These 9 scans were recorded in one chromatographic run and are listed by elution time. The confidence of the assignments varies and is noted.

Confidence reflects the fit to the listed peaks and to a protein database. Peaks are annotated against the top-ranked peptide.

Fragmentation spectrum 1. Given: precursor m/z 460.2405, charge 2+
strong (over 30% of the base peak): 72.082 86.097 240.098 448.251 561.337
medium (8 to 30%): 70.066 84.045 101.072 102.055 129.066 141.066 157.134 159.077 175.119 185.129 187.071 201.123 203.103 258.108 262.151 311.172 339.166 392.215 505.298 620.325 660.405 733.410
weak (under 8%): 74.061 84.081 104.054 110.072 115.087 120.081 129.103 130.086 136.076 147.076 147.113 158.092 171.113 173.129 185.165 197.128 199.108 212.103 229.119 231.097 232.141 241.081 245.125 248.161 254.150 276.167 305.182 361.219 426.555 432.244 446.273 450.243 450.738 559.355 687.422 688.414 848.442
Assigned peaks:
m/z 74.061: immonium T
m/z 84.081: immonium K-NH3
m/z 86.097: immonium L/I
m/z 129.103: y1-H2O
m/z 130.086: y1-NH3
m/z 147.113: y1
m/z 159.077: a2
m/z 187.071: b2
m/z 248.161: y2
m/z 305.182: y3
m/z 392.215: y4
m/z 505.298: y5
m/z 620.325: y6
m/z 733.410: y7
m/z 848.442: y8
Proposed sequence: ADLDISGTK (prob. 99%)
Likely co-fragmented peptide: EQVLSVSR, charge 2, m/z 459.26; its peaks: y1 175.119, b2 258.108, y2 262.151, y3 361.219, y4 448.251, y5 561.337, y6 660.405

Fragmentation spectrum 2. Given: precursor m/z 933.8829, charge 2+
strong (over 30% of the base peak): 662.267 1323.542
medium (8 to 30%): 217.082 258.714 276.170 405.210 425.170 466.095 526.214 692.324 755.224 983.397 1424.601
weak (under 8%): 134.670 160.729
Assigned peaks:
m/z 217.082: int. SE
m/z 276.170: y2
m/z 405.210: y3
m/z 425.170: b4-H2O
m/z 526.214: b5-H2O
m/z 662.267: y11^2
m/z 692.324: y6
m/z 983.397: y8
m/z 1323.542: y11
m/z 1424.601: y12
Proposed sequence: EPSETPDQC(cam)MTADETR (prob. 90%)

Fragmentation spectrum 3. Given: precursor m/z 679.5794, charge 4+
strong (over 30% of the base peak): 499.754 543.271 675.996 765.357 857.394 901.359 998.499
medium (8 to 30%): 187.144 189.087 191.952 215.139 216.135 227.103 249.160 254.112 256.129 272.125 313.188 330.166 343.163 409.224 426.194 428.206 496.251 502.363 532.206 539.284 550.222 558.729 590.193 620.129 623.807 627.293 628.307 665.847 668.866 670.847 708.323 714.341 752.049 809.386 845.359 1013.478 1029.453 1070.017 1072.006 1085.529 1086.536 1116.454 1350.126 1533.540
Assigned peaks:
m/z 187.144: int. TI-CO
m/z 189.087: b2
m/z 215.139: int. TI
m/z 216.135: int. SK
m/z 227.103: int. PE
m/z 272.125: b3-H2O
m/z 313.188: int. PSK
m/z 343.163: b4-H2O
m/z 499.754: y9^2
m/z 532.206: int. PESMS
m/z 543.271: y10^2
m/z 675.996: y19^3
m/z 708.323: y13-NH3^2
m/z 714.341: y20^3
m/z 765.357: y14^2
m/z 809.386: y23^3
m/z 857.394: y16^2
m/z 998.499: y9
m/z 1013.478: y19^2
m/z 1085.529: y10
m/z 1086.536: y10 M+1
Proposed sequence: TSTATIDPSKPSPESMSPNSSHTLSR (prob. 90%)
Likely co-fragmented peptide: ELSQGGC(cam)MSSFR, charge 2, m/z 679.80; its peaks: b3 330.166, y4 496.251, y5 627.293, y8 901.359, y10 1116.454

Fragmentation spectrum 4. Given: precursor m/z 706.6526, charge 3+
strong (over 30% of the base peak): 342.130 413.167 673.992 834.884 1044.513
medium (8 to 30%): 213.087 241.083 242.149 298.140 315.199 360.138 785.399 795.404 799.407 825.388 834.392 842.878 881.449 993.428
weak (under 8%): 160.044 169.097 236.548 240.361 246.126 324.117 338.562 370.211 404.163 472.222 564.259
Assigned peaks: none
Proposed sequence: no confident match

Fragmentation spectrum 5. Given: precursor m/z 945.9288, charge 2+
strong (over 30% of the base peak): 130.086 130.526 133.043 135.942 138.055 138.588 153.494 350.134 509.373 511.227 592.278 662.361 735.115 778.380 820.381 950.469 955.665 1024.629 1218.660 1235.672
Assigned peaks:
m/z 130.086: y1-NH3
m/z 133.043: immonium C(cam)
m/z 592.278: y6
m/z 778.380: y8
m/z 950.469: y10
Proposed sequence: LAC(cam)TSC(cam)TFATSVGDAMAK (prob. 60%)

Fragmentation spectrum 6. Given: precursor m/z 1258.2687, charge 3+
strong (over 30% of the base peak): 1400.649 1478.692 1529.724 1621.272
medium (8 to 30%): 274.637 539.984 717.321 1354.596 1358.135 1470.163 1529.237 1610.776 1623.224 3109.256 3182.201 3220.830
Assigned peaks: none
Proposed sequence: no reliable match

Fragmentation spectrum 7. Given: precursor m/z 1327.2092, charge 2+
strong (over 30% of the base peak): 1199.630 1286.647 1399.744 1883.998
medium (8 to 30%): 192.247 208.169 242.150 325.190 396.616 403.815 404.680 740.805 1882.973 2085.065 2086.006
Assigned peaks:
m/z 242.150: b2
m/z 325.190: b3-H2O
m/z 1199.630: y11
m/z 1286.647: y12
m/z 1399.744: y13
m/z 1882.973: y17
m/z 2085.065: y19
Proposed sequence: QITIIDSPC(cam)LIISPC(cam)NSPTALALR (prob. 90%)

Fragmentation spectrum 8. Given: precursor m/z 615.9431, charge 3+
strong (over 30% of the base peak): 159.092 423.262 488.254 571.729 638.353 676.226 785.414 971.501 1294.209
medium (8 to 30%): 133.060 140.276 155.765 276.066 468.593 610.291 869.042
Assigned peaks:
m/z 159.092: immonium W
m/z 276.066: b2
m/z 423.262: y3
m/z 638.353: y5
m/z 676.226: b6
m/z 785.414: y6
m/z 971.501: y7
Proposed sequence: DC(cam)GDEVAQWFTNYLK (prob. 90%)

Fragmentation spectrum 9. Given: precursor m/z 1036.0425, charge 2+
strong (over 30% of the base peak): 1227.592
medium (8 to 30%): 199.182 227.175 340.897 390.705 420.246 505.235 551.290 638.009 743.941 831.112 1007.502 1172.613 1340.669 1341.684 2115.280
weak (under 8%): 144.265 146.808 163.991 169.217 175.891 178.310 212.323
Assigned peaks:
m/z 199.182: a2
m/z 227.175: b2
m/z 420.246: y4
m/z 551.290: y5
m/z 1007.502: y9
m/z 1227.592: y11
m/z 1340.669: y12
m/z 1341.684: y12 M+1
Proposed sequence: LLLDEFLGYDDILMSSVK (prob. 90%)

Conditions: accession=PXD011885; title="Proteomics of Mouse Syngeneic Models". The sample derives from Mus musculus. Recorded for this sample: strain: MC38; tumor type: colorectal cancer; extract: membrane-enriched fraction. Digestion: trypsin. Acquisition: HCD on Q Exactive.